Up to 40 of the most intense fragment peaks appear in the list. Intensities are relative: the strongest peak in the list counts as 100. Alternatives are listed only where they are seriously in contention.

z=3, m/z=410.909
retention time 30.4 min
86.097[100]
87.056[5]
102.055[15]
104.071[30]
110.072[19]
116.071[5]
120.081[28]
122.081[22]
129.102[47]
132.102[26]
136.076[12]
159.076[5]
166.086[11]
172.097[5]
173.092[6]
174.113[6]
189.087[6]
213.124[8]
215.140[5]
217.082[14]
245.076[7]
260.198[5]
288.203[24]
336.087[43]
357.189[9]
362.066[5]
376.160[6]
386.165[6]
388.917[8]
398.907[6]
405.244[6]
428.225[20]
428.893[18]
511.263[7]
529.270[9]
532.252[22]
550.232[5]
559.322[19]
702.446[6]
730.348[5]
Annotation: [(132.102, "y1"), (260.198, "y2"), (702.446, "y6"), (357.189, "b3"), (428.225, "b4"), (529.270, "b5"), (730.348, "b7"), (511.263, "b5-H2O"), (86.097, "Imm-L/I"), (87.056, "Imm-N"), (102.055, "Imm-E")]
Ranked matches:
- REAATSNLKKL | secure, 99%
Chemical formula: C52H95N17O17 | Calculated monoisotopic mass: 1229.7092 Da | Explained intensity: 34% | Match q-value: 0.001 | From protein: Serine/threonine-protein phosphatase 2A 65 kDa regulatory subunit A alpha isoform (PPP2R1A, P30153) | Stretches of unproven order: R1-A3, S6-N7, L8-K9

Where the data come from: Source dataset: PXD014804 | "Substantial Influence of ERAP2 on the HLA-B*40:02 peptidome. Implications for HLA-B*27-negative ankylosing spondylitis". Source species: Homo sapiens. The sample: strain: HMy2.C1R transfected with HLA-B*40:02; material: B lymphoblastoid cells; extract: HLA class I-bound peptides (W6/32 immunoaffinity, acid elution). The peptides were not produced by a protease digestion step. How were the spectra acquired? On Q Exactive, using HCD.